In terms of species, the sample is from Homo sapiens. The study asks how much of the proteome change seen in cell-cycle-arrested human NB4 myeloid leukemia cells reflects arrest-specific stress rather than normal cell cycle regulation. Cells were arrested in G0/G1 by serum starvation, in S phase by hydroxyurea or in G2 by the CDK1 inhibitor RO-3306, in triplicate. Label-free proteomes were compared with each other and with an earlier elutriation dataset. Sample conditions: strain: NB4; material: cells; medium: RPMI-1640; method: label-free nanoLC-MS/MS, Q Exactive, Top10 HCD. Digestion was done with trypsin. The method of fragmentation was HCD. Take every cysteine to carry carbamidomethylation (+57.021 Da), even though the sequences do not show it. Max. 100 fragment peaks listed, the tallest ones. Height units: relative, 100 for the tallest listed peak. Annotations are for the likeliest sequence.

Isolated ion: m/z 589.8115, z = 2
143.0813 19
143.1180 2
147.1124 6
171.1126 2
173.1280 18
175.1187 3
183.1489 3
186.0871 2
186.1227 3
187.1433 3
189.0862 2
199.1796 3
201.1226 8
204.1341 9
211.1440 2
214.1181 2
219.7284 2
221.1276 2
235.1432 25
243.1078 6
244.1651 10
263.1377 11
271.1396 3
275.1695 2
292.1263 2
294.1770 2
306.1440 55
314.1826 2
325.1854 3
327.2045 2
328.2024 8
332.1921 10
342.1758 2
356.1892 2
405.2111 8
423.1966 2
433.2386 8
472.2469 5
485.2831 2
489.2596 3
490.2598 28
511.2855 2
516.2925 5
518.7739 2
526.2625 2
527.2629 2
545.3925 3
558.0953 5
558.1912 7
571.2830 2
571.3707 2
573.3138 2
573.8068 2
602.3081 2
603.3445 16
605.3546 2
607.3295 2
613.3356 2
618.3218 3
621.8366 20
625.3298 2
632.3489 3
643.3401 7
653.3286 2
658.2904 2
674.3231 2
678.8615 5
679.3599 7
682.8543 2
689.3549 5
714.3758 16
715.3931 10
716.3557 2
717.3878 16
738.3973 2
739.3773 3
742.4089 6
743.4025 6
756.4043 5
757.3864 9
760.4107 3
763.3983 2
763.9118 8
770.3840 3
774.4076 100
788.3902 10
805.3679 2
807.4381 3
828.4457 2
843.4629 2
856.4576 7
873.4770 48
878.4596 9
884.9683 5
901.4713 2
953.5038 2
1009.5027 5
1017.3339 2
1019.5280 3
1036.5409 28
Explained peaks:
ion	m/z
y1	147.1124
y2	204.1341
y3	275.1695
y4	332.1921
y5	433.2386
y6	490.2598
y7	603.3445
y8	717.3878
y9	774.4076
y10	873.4770
y11	1036.5409
y11(2+)	518.7739
b1	143.0813
b2	306.1440
b3	405.2111
b6	689.3549
y2-H2O	186.1227
y4-H2O	314.1826
y6-H2O	472.2469
y9-H2O	756.4043
y9-NH3	757.3864
y10-NH3	856.4576
int LG-CO	143.1180
int LG	171.1126
int GAG	186.0871
int YV-CO	235.1432
int YV	263.1377
int VGN	271.1396
int GNLG	342.1758
Match: (carb)-VYVGNLGTGAGK
How sure: 99%
Other contenders: n/a
Chemical formula: C51H83N15O17 | Intensity explained: 60% | Cleavages seen: 11 of 11 | Source protein: Serine/arginine-rich splicing factor 7 (SRSF7, Q16629) | Organism: Homo sapiens | Measured neutral mass: 1177.608 Da